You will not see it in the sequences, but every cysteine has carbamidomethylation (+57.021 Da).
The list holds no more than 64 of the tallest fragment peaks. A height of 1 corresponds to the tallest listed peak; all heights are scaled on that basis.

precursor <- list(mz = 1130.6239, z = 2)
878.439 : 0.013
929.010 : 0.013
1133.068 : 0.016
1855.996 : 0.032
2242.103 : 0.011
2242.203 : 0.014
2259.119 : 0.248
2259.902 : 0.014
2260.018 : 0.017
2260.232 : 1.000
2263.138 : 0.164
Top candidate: YKIPASITLAQGLLETGGGQSR
Estimated confidence: 60%
Fragment annotation: p 2260.232 | y19 1855.996

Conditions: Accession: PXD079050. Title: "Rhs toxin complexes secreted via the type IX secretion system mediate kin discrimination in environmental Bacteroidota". Taxonomy: Chryseobacterium nematophagum. Sample conditions: material: culture supernatant (secreted proteins); time: overnight culture; extract: TCA precipitation. Cleaved with trypsin. Note that the instrument was timsTOF HT.